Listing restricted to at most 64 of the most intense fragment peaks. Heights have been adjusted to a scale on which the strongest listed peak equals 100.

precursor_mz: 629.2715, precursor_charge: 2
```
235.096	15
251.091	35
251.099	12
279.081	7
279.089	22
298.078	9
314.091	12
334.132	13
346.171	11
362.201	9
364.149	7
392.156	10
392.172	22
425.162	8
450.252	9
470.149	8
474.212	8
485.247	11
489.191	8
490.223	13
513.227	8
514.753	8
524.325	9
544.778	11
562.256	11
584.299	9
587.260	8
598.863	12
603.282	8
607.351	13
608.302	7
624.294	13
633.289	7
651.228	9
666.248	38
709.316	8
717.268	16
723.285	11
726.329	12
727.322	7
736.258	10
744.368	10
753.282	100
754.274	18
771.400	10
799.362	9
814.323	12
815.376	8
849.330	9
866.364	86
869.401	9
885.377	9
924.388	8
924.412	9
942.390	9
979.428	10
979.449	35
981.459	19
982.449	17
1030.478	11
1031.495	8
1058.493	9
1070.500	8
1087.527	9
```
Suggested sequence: DYLISC(+57.02)SEDR
Estimated confidence: 90%
Matched intensity: 34%
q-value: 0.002
Protein: Sperm-associated antigen 16 protein (Spag16, Q8K450)
Neutral mass: 1256.528 Da
Identified fragments:
mz,ion
666.248,y5
753.282,y6
866.364,y7
979.449,y8
490.223,y8(2+)
489.191,y4-NH3
736.258,y6-NH3
849.330,y7-NH3
251.099,a2

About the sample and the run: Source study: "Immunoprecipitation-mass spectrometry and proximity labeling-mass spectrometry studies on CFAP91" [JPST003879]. The sample was obtained from Mus musculus. Recorded for this sample: method: nanoLC-MS/MS, timsTOF Pro. The peptides result from digestion with trypsin.